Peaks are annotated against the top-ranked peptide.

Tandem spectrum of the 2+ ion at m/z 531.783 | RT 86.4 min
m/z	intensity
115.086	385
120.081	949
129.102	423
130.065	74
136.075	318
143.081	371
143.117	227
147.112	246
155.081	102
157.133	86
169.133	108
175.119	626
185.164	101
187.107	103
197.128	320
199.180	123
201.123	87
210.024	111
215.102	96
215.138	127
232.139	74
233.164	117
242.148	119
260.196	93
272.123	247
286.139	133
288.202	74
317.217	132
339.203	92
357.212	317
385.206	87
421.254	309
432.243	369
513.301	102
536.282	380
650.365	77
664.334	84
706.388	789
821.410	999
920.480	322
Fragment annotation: 175.12 is y1 +R, 421.25 is y3 +VF, 536.28 is y4 +D, 706.39 is y6 +GI, 821.41 is y7 +N[Deamidated], 920.48 is y8 +V, 143.08 is b2 +AA, 242.15 is b3 +V, 115.09 is a2, 187.11 is VN[Deamidated]-CO internal, 215.10 is VN[Deamidated] internal, 272.12 is VN[Deamidated]G internal, 286.14 is AVN[Deamidated] internal, 385.21 is VN[Deamidated]GI internal, 120.08 is imm F
Call: AAVN[Deamidated]GIDVFR
Probability: 99%
Competing matches: -
PTMs: deamidation on N4
Explained intensity: 60%
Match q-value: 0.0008
Neutral mass: 1061.551 Da
Order taken from the database: G5-I6, V8-F9

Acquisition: Protease: trypsin. Note that the instrument was Q Exactive HF.